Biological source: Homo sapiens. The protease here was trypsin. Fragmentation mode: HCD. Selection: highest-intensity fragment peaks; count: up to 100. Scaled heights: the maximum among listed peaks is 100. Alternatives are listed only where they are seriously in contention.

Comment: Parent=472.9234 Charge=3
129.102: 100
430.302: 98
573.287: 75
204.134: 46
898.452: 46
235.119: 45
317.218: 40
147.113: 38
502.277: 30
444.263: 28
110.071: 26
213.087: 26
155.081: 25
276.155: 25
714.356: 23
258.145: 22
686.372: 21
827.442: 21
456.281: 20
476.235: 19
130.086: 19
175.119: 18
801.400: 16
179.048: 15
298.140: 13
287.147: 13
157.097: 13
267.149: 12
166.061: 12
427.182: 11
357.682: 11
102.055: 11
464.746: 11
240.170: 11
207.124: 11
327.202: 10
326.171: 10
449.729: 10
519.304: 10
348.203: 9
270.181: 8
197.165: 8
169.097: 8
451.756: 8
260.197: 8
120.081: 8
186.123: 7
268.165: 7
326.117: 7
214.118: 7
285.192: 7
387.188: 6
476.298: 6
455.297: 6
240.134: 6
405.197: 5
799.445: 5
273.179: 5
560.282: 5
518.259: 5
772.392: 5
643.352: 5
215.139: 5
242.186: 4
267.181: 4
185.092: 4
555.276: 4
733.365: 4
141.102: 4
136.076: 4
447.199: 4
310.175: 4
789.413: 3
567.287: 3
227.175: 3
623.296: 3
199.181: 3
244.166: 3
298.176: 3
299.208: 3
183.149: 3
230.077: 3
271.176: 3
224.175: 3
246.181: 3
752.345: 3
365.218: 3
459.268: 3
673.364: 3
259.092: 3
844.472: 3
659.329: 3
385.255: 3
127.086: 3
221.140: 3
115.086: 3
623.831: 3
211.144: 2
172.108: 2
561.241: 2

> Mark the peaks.
102.055 [imm(E)], 110.071 [imm(H)], 129.102 [y1-H2O], 130.086 [y1-NH3], 147.113 [y1], 172.108 [b1], 258.145 [y2-H2O], 267.181 [b2-H2O], 268.165 [b2-NH3], 276.155 [y2], 285.192 [b2], 287.147 [y5 2+], 298.140 [int. PAE], 326.171 [int. PDL], 348.203 [int. LPH], 357.682 [b6-NH3 2+], 365.218 [b3-NH3], 387.188 [y3-H2O], 405.197 [y3], 427.182 [int. PAEE], 447.199 [int. PHPD], 449.729 [y8 2+], 476.235 [y4], 502.277 [b4-NH3], 518.259 [y9 2+], 519.304 [b4], 555.276 [y5-H2O], 560.282 [int. PHPDL], 573.287 [y5], 686.372 [y6], 714.356 [b6-NH3], 801.400 [y7], 827.442 [b7-NH3], 844.472 [b7], 898.452 [y8]

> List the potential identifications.
[Carbamyl]-KLPHPDLPAEEK
Probability: 99%

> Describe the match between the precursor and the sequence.
The theoretical value, m/z 472.9209, yields a relative error of +5.3 ppm.